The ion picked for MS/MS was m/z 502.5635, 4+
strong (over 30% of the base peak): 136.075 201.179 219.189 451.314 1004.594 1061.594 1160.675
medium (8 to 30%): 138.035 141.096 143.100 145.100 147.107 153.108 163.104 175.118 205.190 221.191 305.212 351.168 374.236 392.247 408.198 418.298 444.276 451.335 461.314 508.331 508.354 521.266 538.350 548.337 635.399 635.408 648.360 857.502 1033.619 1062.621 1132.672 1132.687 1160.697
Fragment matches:
451.314,y1
538.350,y2
635.399,y3
461.314,b1
857.502,b5
1004.594,b6
1061.594,b7
1160.675,b8
1132.687,y8-H2O
1132.672,a8
305.212,intact tag
First choice: [+304.2054]-RPLEGFGVLVPSK[+304.2054]
Confidence: near certain
Formula: C79[13C]14H155N23[15N]2O23
Calculated monoisotopic mass: 2006.2138 Da
Share of listed intensity explained: 37%
Bonds covered: 8 of 12
Residues the ladder does not order: P2-G5, L9-V10

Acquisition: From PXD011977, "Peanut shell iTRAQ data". Species: Arachis hypogaea. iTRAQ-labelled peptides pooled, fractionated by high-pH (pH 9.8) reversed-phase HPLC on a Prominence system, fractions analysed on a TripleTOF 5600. Conditions of this sample: run type: fraction series; material: shell; extract: high-pH reversed-phase peptide fraction; itraq channels: mixed treatment conditions. Cleavage enzyme: trypsin. Spectra were acquired on TripleTOF 5600.